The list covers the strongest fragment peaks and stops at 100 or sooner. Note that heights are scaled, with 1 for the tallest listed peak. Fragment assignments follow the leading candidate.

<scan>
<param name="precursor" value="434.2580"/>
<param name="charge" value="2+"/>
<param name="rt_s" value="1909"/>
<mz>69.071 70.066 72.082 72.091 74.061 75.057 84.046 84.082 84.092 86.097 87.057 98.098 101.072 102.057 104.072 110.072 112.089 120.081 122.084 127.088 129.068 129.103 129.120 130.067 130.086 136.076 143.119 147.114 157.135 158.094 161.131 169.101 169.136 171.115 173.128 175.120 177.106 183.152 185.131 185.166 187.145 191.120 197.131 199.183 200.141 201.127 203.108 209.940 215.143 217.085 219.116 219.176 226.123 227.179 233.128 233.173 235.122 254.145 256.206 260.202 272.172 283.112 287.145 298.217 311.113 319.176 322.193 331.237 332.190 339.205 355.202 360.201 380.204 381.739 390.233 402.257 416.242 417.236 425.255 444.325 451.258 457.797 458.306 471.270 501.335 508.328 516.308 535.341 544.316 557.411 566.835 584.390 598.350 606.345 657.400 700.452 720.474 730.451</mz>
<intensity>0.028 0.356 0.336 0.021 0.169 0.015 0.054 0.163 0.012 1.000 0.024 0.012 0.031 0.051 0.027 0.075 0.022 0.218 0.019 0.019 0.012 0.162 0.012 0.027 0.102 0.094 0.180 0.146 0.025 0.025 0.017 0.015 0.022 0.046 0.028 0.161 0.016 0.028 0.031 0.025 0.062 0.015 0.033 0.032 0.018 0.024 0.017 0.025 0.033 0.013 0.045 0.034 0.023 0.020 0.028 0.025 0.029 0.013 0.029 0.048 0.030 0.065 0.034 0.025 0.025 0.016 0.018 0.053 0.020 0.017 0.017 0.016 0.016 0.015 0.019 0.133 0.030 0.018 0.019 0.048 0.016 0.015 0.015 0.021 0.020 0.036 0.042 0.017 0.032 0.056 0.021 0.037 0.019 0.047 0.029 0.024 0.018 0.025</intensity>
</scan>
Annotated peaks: y1 +K = 147.114, y2 +L = 260.202, y3 +A = 331.237, y4 +L = 444.325, y5 +L = 557.411, y6 +Y = 720.474, b2 +M[Oxidation]Y = 311.113, y1-H2O = 129.103, y1-NH3 = 130.086, a2 = 283.112, p-CH4SO^2+ = 402.257, p-H2O^2+ = 425.255, internal-LLA = 298.217, imm. K-NH3 = 84.082, imm. L/I = 86.097, imm. Y = 136.076
Peptide: M[Oxidation]YLLALK - confident
PTMs: oxidation on M1
Chemical formula: C41H70N8O10S
Calculated monoisotopic mass: 866.4936 Da
Error: +9.1 ppm
From protein: Microsomal triglyceride transfer protein large subunit (MTTP, P55157)
Location: 472-478
Taxon: Homo sapiens
Observed mass: 866.501 Da
Residues whose order the peaks leave open: none

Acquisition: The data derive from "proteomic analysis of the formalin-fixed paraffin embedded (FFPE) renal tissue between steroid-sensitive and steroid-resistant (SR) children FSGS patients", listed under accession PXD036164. The material is from Homo sapiens. Sample conditions: material: kidney biopsy, formalin-fixed paraffin-embedded; clinical group: focal segmental glomerulosclerosis (children). Cleavage enzyme: trypsin. The measurements used Q Exactive HF as the mass spectrometer and HCD for fragmentation.